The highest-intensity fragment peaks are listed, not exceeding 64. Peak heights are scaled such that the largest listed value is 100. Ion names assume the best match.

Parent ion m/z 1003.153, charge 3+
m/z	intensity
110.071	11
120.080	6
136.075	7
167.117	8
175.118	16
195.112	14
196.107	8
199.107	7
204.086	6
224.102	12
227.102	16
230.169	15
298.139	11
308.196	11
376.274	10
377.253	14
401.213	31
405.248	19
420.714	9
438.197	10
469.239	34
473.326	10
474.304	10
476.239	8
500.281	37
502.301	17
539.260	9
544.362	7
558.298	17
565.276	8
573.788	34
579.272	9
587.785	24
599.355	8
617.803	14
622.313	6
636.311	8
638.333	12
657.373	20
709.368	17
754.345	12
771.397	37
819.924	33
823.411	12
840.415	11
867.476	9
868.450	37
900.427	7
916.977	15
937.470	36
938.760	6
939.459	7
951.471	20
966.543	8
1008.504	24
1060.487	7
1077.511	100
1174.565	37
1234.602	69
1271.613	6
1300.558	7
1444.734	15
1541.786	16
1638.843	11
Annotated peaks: 1077.51 [b9-H3PO4], 1234.60 [y11], 868.45 [y16^2], 771.40 [y14^2], 500.28 [y4], 1174.57 [b10-H3PO4], 937.47 [y8], 469.24 [y8^2], 819.92 [y15^2], 401.21 [y3], 951.47 [b7], 405.25 [PPPI internal], 502.30 [PPPPI internal], 709.37 [b5], 227.10 [PE internal], 175.12 [y1], 1541.79 [y14], 916.98 [y17^2], 230.17 [cleaved tag], 1444.73 [y13], 617.80 [y11^2], 195.11 [PP internal], 823.41 [b6], 638.33 [b4], 298.14 [PEA internal], 308.20 [PPI internal], 840.42 [y7], 1638.84 [y15], 438.20 [PPQD internal], 420.71 [y7^2], 599.36 [PPPPPI internal], 167.12 [PP-CO internal], 199.11 [PE-CO internal], 1271.61 [b11-H3PO4], 120.08 [imm. F]
Interpretation: [+229.1629]-SSSFANQGS[+79.9663]PPPPPIPEAPPQDVPER (near certain, 99%)
Mods: a TMT 6/10/11-plex tag on the N-terminus and phosphorylation on S9; Intensity explained: 70%; Backbone bonds with an ion: 15 of 25; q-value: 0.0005; Species: Danio rerio; Observed mass: 3006.437 Da; Order not fixed by the main ion series: S1-F4, G8-S9, P14-I15, P16-A18, P20-D22, P24-E25

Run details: The analysed material came from Danio rerio. Sample conditions: material: liver; extract: IMAC phosphopeptide enrichment; tmt mix: wild type and elovl6 knockout livers. enzyme=trypsin. These are HCD spectra acquired on Q Exactive Plus.